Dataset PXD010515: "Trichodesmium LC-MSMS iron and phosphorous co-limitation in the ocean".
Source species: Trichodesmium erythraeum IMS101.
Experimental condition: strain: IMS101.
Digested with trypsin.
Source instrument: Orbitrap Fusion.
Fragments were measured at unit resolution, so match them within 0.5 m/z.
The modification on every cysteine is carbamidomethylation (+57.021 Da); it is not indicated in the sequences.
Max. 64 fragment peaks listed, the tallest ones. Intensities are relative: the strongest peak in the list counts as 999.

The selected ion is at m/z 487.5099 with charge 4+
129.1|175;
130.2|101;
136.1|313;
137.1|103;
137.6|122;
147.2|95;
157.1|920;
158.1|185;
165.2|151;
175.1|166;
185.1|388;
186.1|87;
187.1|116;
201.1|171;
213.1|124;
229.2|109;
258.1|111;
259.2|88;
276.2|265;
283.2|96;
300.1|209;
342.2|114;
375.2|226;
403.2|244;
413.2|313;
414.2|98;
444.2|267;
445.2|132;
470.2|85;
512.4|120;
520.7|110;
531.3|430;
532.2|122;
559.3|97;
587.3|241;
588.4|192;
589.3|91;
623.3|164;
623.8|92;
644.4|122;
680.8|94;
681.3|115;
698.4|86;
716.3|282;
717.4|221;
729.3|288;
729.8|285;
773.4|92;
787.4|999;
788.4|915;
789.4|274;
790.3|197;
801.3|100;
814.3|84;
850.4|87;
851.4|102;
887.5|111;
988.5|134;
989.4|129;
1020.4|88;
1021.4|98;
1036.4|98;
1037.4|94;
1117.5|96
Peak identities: 175.1 is y1, 403.2 is y3, 531.3 is y4, 644.4 is y5, 773.4 is y6, 887.5 is y7, 444.2 is y7++, 988.5 is y8, 1117.5 is y9, 623.3 is y10++, 681.3 is y11++, 729.3 is y12++, 276.2 is b2, 587.3 is b5, 157.1 is y1-H2O, 258.1 is b2-H2O, 559.3 is y9++ or a5, 532.2 is y4 iso1
Leading candidate: FQLTPDKETNEIKIDR
Confidence in the match: very strong, 99%
Modified residues: none; Formula: C85H139N23O29; Monoisotopic mass: 1946.0109 Da; Error: -0.2 ppm; Explained intensity: 32%; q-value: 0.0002; From protein: SSS sodium solute transporter superfamily (Tery_3406, Q10Z17); Residues: 340-355; Protein's organism: Trichodesmium erythraeum; Order not shown by the fragments: F1-Q2, L3-T4, I14-D15